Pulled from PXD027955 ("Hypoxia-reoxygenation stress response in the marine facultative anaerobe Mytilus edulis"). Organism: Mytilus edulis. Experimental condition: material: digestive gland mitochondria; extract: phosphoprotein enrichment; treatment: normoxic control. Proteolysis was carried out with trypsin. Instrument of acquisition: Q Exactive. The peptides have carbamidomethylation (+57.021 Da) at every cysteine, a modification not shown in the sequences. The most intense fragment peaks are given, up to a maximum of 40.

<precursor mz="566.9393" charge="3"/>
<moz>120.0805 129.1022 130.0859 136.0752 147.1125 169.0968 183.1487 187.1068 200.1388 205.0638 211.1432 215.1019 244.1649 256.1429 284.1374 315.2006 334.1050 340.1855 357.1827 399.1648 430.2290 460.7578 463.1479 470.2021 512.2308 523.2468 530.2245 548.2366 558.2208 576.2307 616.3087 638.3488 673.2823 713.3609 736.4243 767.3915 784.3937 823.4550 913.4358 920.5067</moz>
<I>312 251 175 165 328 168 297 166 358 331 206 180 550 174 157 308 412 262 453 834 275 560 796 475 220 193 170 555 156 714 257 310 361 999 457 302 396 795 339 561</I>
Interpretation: M(+15.99)GEEIPLEAPWDAPK - very high, 99%
Elemental formula: C76H115N17O25S; Bond coverage: 13 of 14; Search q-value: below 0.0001; Source protein: Amine oxidase (MEDL_63363, A0A8S3VA73); Position in protein: 650-664; Precursor neutral mass: 1697.796 Da; Residues whose order the peaks leave open: M1-G2
Ion assignments: 147.11 [y1 +K], 244.16 [y2 +P], 315.20 [y3 +A], 430.23 [y4 +D], 616.31 [y5 +W], 713.36 [y6 +P], 357.18 [y6^2+], 784.39 [y7 +A], 913.44 [y8 +E], 205.06 [b2 +M(+15.99)G], 334.11 [b3 +E], 463.15 [b4 +E], 576.23 [b5 +I], 673.28 [b6 +P], 129.10 [y1-H2O], 130.09 [y1-NH3], 512.23 [b5-CH4SO], 558.22 [b5-H2O], 548.24 [a5], 169.10 [AP internal], 183.15 [IP-CO internal], 211.14 [IP internal], 256.14 [PW-CO internal], 284.14 [PW internal], 340.19 [EIP internal], 399.16 [PWD internal], 470.20 [APWD internal]